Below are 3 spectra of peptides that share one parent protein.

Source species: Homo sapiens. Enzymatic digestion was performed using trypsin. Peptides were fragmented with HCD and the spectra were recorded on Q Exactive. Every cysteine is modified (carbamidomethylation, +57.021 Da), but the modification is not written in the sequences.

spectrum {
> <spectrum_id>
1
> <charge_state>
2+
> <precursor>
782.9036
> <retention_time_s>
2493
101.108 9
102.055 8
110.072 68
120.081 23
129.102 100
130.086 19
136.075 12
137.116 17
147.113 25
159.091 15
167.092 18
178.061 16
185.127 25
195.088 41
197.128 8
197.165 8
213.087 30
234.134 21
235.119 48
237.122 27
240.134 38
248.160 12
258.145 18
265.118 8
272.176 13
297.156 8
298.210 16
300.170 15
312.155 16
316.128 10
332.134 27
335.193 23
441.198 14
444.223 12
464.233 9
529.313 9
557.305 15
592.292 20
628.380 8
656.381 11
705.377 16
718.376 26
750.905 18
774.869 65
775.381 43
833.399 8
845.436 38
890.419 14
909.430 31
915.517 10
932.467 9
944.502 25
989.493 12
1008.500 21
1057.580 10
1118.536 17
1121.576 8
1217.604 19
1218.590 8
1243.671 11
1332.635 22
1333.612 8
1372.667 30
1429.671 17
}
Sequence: KEWLVGM(ox)LGAESTK
Conf.: almost certain
Could also be: none in contention
Peaks accounted for:
m/z 101.11: a1
m/z 102.06: imm E
m/z 129.10: y1-H2O
m/z 130.09: y1-NH3
m/z 147.11: y1
m/z 159.09: imm W
m/z 240.13: b2-H2O
m/z 248.16: y2
m/z 258.15: b2
m/z 335.19: y3
m/z 444.22: b3
m/z 464.23: y4
m/z 529.31: a4
m/z 557.31: b4
m/z 592.29: y6
m/z 628.38: a5
m/z 656.38: b5
m/z 705.38: y7
m/z 750.91: precursor-CH4SO^2
m/z 845.44: y9-CH4SO
m/z 909.43: y9
m/z 944.50: y10-CH4SO
m/z 1008.50: y10
m/z 1057.58: y11-CH4SO
m/z 1121.58: y11
m/z 1243.67: y12-CH4SO

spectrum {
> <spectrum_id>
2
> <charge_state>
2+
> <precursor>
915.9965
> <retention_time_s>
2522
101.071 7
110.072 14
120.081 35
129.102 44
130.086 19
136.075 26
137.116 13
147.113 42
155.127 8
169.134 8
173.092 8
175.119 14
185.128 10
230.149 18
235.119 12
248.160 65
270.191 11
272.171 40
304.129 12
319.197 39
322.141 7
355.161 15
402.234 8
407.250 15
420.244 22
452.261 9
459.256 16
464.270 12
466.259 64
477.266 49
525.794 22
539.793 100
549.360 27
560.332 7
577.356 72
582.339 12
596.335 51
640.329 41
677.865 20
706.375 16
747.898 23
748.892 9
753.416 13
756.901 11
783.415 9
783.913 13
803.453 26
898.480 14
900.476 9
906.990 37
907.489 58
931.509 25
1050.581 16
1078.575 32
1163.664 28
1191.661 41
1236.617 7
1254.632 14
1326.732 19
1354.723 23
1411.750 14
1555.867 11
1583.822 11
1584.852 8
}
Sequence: RLHGLPEQFLYGTATK
Conf.: almost certain
Could also be: none in contention
Peaks accounted for:
m/z 101.07: imm Q
m/z 110.07: imm H
m/z 120.08: imm F
m/z 129.10: y1-H2O
m/z 130.09: y1-NH3
m/z 136.08: imm Y
m/z 147.11: y1
m/z 173.09: int TA
m/z 230.15: y2-H2O
m/z 248.16: y2
m/z 270.19: b2
m/z 304.13: int YGT-H2O
m/z 319.20: y3
m/z 322.14: int YGT
m/z 355.16: int PEQ
m/z 402.23: y4-H2O
m/z 407.25: b3
m/z 420.24: y4
m/z 459.26: y5-H2O
m/z 464.27: b4
m/z 466.26: b8^2
m/z 477.27: y5
m/z 539.79: b9^2
m/z 549.36: a5
m/z 560.33: b5-NH3
m/z 577.36: b5
m/z 596.34: b10^2
m/z 640.33: y6
m/z 677.87: b11^2
m/z 706.38: b12^2
m/z 747.90: b13-H2O^2
m/z 753.42: y7
m/z 756.90: b13^2
m/z 783.42: b14-H2O^2
m/z 783.91: b14-NH3^2
m/z 803.45: b7
m/z 900.48: y8
m/z 906.99: precursor-H2O^2
m/z 907.49: precursor-NH3^2
m/z 931.51: b8
m/z 1050.58: a9
m/z 1078.58: b9
m/z 1163.66: a10
m/z 1191.66: b10
m/z 1236.62: y11-H2O
m/z 1254.63: y11
m/z 1326.73: a11
m/z 1354.72: b11
m/z 1411.75: b12
m/z 1583.82: b14

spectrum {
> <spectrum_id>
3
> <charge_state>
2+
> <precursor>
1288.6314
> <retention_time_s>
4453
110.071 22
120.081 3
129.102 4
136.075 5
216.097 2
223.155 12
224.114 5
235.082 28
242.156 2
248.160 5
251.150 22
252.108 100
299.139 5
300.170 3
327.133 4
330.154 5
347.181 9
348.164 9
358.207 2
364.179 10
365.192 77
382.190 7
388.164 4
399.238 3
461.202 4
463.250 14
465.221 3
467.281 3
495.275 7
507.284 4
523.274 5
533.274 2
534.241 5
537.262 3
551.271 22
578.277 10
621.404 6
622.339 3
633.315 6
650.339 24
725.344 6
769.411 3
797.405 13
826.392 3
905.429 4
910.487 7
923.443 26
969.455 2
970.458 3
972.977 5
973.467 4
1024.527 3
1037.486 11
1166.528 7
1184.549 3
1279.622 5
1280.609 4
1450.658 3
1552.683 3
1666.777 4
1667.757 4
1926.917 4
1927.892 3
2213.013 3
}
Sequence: NHIWVFINCLIENPTFDSQTK
Conf.: almost certain
Could also be: none in contention
Peaks accounted for:
m/z 110.07: imm H
m/z 120.08: imm F
m/z 129.10: y1-H2O
m/z 216.10: int SQ
m/z 223.16: int HI-CO
m/z 224.11: a2
m/z 235.08: b2-NH3
m/z 248.16: y2
m/z 251.15: int HI
m/z 252.11: b2
m/z 300.17: int IW
m/z 347.18: b3-H2O
m/z 348.16: b3-NH3
m/z 358.21: y3-H2O
m/z 365.19: b3
m/z 388.16: int INC
m/z 399.24: int IWV
m/z 461.20: int PTFD
m/z 463.25: y4
m/z 523.27: a4
m/z 534.24: b4-NH3
m/z 551.27: b4
m/z 578.28: y5
m/z 622.34: a5
m/z 633.32: b5-NH3
m/z 650.34: b5
m/z 725.34: y6
m/z 769.41: a6
m/z 797.41: b6
m/z 826.39: y7
m/z 905.43: y8-H2O
m/z 910.49: b7
m/z 923.44: y8
m/z 1024.53: b8
m/z 1037.49: y9
m/z 1166.53: y10
m/z 1279.62: y11
m/z 1280.61: b10-NH3
m/z 1666.78: y14
m/z 1926.92: y16

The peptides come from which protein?
DNA topoisomerase 2-beta (TOP2B, Q02880).